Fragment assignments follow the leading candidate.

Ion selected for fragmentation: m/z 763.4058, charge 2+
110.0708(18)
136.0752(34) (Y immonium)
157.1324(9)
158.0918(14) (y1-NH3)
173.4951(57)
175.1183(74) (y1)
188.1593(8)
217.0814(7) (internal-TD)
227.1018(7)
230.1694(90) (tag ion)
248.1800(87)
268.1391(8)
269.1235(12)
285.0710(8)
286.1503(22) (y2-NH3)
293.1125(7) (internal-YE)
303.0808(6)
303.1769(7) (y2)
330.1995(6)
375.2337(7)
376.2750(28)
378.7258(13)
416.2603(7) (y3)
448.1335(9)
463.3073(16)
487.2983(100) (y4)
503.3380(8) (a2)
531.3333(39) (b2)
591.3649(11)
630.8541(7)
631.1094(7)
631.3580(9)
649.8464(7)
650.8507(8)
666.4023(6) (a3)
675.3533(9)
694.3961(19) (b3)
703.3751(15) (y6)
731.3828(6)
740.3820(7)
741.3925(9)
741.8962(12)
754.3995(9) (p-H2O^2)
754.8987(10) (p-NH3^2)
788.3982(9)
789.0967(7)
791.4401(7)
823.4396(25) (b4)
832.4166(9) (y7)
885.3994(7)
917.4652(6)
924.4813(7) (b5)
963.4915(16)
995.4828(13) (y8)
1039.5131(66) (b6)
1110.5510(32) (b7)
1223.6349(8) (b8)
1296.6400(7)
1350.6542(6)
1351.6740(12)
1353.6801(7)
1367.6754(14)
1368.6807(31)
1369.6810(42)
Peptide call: [TMT6plex]-TK[Lactyl]YETDAIQR (prob. 75%)
Measured neutral mass: 1524.797 Da

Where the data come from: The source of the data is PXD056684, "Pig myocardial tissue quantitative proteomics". Species: Sus scrofa domesticus. Conditions of this sample: strain: Large White; material: myocardial tissue. The digesting enzyme was trypsin. MS/MS on Orbitrap Fusion, fragmentation by HCD.